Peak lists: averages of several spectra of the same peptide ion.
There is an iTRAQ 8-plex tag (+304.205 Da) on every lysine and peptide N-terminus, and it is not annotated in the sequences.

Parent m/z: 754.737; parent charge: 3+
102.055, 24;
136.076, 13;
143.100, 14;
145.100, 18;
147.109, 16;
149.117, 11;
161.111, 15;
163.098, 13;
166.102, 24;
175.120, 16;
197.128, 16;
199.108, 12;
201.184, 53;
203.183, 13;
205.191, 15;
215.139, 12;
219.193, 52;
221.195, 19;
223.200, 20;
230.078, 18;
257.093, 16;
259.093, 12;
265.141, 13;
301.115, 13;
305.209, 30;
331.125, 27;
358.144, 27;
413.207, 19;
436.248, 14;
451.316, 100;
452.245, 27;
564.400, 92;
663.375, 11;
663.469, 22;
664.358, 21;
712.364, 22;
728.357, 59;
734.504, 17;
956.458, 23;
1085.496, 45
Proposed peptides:
#1 M(+15.99)FEPMELTNDAVIK - 98%
Modified residues: oxidation on M1; Chemical formula: C86[13C]14H164N22[15N]2O30S2; Cleavages seen: 8 of 13; Taxon: Escherichia coli
Assigned peaks: 102.055 (E immonium), 301.115 (NDA internal), 305.209 (cleaved tag), 331.125 (TND internal), 358.144 (EPM internal), 451.316 (y_1), 452.245 (b_1), 564.400 (y_2), 663.469 (y_3), 664.358 (b_3-CH4SO), 728.357 (b_3), 734.504 (y_4), 956.458 (b_5), 1085.496 (b_6)

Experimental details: The sample was prepared from Escherichia coli. The technique used to fragment the peptides was HCD.